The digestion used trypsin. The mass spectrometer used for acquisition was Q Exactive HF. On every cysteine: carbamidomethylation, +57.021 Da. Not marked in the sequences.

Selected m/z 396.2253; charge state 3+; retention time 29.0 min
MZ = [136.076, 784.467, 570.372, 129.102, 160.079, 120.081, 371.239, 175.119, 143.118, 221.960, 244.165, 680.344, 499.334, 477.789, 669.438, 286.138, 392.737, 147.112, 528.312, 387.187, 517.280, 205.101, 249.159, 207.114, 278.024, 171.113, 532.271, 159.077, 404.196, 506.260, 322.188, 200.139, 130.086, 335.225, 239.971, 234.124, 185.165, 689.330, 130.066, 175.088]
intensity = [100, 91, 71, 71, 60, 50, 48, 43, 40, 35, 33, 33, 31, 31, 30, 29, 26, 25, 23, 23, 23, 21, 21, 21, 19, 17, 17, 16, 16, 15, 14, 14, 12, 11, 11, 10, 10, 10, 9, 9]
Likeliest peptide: MTGIDVAKPVR
ID confidence: 99%
Next best: none
Monoisotopic mass: 1185.6540 Da | Cleavages seen: 8 of 10 | Observed mass: 1185.654 Da
Fragment ions:
175.119: y1
205.101: a2
286.138: int. GID
335.225: y6^2+
371.239: y3
387.187: int. TGID
392.737: y7^2+
477.789: y9^2+
499.334: y4
528.312: y10^2+
570.372: y5
669.438: y6
784.467: y7